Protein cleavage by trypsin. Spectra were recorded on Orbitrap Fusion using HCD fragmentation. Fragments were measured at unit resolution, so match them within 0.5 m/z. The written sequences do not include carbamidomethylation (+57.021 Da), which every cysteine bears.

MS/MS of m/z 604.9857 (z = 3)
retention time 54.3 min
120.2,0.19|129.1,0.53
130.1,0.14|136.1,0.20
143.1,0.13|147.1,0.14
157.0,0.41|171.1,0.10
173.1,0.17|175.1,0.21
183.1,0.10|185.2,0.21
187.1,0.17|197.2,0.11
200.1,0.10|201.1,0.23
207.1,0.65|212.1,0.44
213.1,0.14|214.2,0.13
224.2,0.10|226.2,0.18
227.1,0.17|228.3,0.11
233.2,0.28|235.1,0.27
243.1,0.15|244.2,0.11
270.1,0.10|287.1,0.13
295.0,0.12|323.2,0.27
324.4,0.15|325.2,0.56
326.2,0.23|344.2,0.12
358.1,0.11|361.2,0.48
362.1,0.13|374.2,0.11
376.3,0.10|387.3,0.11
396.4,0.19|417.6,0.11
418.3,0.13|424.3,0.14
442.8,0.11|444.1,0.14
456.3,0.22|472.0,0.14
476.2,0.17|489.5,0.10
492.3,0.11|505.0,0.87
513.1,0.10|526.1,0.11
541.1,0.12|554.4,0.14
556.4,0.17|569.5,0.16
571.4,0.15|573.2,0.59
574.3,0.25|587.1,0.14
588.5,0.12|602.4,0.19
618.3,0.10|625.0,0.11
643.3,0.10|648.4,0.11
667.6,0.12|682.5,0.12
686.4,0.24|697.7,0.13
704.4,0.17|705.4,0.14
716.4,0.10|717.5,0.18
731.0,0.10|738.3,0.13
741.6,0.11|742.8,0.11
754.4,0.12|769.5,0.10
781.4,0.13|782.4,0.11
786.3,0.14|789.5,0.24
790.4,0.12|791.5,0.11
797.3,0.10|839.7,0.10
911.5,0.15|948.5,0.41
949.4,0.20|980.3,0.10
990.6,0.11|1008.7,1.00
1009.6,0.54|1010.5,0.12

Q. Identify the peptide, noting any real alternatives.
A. SFM(ox)PNLVPPKIPDGER
Match probability: 0.99

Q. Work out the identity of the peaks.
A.
157.0  y1-H2O
175.1  y1
207.1  a2
235.1  b2
287.1  y2-NH3 or y5++
361.2  y3
362.1  y3 iso1
456.3  y8++
476.2  y4
505.0  y9++
554.4  y10++
573.2  y5
574.3  y5 iso1
686.4  y6
716.4  y13++
911.5  y8
1008.7  y9
1009.6  y9 iso1

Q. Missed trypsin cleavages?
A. The count is 1, after K10.